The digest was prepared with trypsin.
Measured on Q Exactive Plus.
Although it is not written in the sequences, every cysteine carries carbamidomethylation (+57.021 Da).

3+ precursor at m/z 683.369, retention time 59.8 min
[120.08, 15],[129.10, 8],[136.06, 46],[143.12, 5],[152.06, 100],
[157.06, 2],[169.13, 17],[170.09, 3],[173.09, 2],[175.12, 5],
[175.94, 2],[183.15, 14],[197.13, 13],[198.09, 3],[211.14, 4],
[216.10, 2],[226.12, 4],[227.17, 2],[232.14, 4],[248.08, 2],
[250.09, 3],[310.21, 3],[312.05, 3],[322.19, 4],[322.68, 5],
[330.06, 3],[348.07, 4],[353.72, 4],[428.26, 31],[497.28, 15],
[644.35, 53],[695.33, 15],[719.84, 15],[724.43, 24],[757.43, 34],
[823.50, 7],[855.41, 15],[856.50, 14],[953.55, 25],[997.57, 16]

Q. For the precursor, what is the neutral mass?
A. That works out to 2047.085 Da: (m/z − 1.00728) × 3.

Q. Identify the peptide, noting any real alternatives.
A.
  KGLPLGSAVSSPVLFS[Phospho]PVGR, probability 0.99

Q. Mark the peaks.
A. 175.12 (y1), 232.14 (y2), 428.26 (y4), 855.41 (y7), 724.43 (b8), 823.50 (b9), 997.57 (b11), 497.28 (y5-H3PO4), 644.35 (y6-H3PO4), 322.68 (y6-H3PO4++), 757.43 (y7-H3PO4), 856.50 (y8-H3PO4), 953.55 (y9-H3PO4), 353.72 (b8-H2O++), 169.13 (int. PV-CO), 183.15 (int. LP-CO), 197.13 (int. PV), 198.09 (int. GSA-H2O), 211.14 (int. LP), 216.10 (int. GSA), 310.21 (int. PVL), 120.08 (imm F)